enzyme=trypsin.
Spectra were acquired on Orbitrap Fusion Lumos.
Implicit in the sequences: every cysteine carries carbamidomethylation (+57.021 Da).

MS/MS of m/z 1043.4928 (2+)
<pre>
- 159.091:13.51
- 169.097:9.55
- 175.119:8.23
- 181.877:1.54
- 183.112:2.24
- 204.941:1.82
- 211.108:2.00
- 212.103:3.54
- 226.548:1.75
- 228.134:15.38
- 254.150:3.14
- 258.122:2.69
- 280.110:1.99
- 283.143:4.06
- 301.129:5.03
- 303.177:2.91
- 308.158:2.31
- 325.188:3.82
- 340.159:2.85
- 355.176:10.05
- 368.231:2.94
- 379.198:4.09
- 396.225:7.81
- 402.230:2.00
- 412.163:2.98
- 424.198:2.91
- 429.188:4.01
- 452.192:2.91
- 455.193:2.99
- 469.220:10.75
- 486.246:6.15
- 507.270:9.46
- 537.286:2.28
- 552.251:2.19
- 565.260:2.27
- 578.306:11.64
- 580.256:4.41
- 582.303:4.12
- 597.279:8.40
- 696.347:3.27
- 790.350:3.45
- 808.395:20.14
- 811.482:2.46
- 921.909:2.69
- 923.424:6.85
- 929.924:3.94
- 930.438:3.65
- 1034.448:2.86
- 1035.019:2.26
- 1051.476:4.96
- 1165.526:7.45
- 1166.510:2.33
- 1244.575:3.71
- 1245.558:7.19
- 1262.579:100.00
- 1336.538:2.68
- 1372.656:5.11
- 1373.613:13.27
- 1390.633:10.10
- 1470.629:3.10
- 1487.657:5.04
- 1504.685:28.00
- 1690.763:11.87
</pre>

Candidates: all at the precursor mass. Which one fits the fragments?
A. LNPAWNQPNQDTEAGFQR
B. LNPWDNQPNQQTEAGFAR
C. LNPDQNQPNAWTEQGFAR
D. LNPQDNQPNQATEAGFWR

Answer: A
Ion types: b and y; matched: 18 for A, 4 for B, 6 for C and 4 for D.

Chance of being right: 0.99
Interpreted peaks:
| m/z | ion |
|---|---|
| 175.119 | y1 |
| 303.177 | y2 |
| 507.270 | y4 |
| 578.306 | y5 |
| 808.395 | y7 |
| 923.424 | y8 |
| 1051.476 | y9 |
| 1165.526 | y10 |
| 1262.579 | y11 |
| 1390.633 | y12 |
| 1504.685 | y13 |
| 1690.763 | y14 |
| 929.924 | y16 2+ |
| 228.134 | b2 |
| 325.188 | b3 |
| 396.225 | b4 |
| 582.303 | b5 |
| 696.347 | b6 |
| 1034.448 | y9-NH3 |
| 1244.575 | y11-H2O |
| 1245.558 | y11-NH3 |
| 1373.613 | y12-NH3 |
| 1487.657 | y13-NH3 |
| 211.108 | b2-NH3 |
| 308.158 | b3-NH3 |
| 379.198 | b4-NH3 |
| 368.231 | a4 |
| 169.097 | PA internal |
| 212.103 | NP internal |
| 258.122 | AW internal |
| 283.143 | NPA internal |
| 301.129 | WN internal |
| 355.176 | PAW internal |
| 429.188 | WNQ internal |
| 455.193 | PNQD internal |
| 469.220 | NPAW internal |
| 597.279 | PAWNQ internal |
| 159.091 | W immonium |